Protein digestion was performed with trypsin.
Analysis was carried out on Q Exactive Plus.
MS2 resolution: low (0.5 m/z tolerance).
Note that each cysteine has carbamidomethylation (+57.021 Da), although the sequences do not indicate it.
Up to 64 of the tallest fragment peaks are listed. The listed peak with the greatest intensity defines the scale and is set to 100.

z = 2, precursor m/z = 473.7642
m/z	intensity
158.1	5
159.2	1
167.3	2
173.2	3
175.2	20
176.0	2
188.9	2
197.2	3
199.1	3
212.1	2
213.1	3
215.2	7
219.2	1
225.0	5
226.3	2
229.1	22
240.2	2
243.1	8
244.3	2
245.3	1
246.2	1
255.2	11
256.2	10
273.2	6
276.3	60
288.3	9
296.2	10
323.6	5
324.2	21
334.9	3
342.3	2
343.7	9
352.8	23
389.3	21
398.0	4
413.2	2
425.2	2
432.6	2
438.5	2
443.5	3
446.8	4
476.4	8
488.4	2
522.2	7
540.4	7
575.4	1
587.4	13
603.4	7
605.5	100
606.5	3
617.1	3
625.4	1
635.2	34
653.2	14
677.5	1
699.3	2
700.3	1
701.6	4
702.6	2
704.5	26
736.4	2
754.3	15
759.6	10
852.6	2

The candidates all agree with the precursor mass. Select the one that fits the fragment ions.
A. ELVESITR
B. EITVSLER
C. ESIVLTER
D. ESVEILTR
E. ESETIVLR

Answer: A
How many b and y ions match? 9 for A, 6 for B, 2 for C, 3 for D and 3 for E.

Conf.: 99%
Labelled peaks: 158.1 y1-NH3 | 175.2 y1 | 215.2 a2 | 243.1 b2 | 276.3 y2 | 324.2 b3-H2O | 342.3 b3 | 352.8 y6++ | 389.3 y3 | 476.4 y4 | 540.4 b5-H2O | 587.4 y5-H2O | 605.5 y5 | 606.5 y5 13C | 704.5 y6 | 754.3 b7-H2O